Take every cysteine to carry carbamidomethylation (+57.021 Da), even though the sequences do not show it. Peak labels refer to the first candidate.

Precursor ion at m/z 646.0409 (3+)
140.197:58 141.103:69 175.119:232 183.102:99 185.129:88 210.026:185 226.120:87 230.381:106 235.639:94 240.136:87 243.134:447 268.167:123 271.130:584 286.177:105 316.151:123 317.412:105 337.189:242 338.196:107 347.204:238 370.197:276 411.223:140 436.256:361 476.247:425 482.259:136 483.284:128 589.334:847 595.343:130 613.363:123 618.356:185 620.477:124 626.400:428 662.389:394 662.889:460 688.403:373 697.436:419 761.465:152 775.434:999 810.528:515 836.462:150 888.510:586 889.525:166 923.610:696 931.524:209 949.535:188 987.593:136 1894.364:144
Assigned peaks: y1 175.12; b2 185.13; internal-PAA 240.14; internal-LE 243.13; b3-H2O 268.17; b3 286.18; internal-TVD 316.15; internal-PPAA 337.19; y3 347.20; internal-PPAAV 436.26; y4 476.25; b5-H2O 482.26; y5 589.33; b6-H2O 595.34; b6 613.36; y13++ 662.39; y13++ isotope 662.89; y6 688.40; y7 775.43; y8 888.51; b10-H2O 931.52; b10 949.54; y9 987.59
Call: LATVDIPPAAVLSVLEATR
Conf.: 99%
Competing matches: n/a
Elemental formula: C87H150N22O27 | Monoisotopic mass: 1935.1041 Da | Bond coverage: 11 of 18 | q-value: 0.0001 | Order taken from the database: L1-A2, V4-I6, P7-A10, A17-T18

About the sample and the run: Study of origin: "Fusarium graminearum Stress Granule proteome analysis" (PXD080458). The sample is from Fusarium graminearum. The digestion used trypsin. The experiment used Q Exactive as its mass spectrometer.